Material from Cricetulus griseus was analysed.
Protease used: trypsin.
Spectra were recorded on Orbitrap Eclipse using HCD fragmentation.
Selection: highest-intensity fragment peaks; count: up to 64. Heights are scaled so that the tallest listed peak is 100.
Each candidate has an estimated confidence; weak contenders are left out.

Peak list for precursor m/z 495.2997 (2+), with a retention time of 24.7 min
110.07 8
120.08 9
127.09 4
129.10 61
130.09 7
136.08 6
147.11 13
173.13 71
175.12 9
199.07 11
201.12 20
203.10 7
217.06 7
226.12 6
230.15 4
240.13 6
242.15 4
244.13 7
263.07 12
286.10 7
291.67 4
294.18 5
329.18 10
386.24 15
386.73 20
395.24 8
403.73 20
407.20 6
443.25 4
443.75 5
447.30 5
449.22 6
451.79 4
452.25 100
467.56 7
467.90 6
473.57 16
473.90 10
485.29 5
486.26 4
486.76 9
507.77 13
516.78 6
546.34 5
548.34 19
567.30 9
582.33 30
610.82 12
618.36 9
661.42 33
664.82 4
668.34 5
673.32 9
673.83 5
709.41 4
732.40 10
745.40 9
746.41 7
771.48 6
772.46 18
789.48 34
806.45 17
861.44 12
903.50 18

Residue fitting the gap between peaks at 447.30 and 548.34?
The gap amounts to 101.04; the matching residue is threonine (T) at residue mass 101.05.

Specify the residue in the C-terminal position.
That is lysine (K).

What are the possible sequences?
SLQLTATKK
ID confidence: firm
Other contenders: none

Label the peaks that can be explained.
a2 = 173.13, y1-H2O = 129.10, y7 = 789.48, y6 = 661.42, b2 = 201.12, y7-NH3++ = 386.73, y5 = 548.34, y7-NH3 = 772.46, y7-H2O++ = 386.24, y1 = 147.11, b3 = 329.18, y7++ = 395.24, y1-NH3 = 130.09, y4 = 447.30, y8++ = 451.79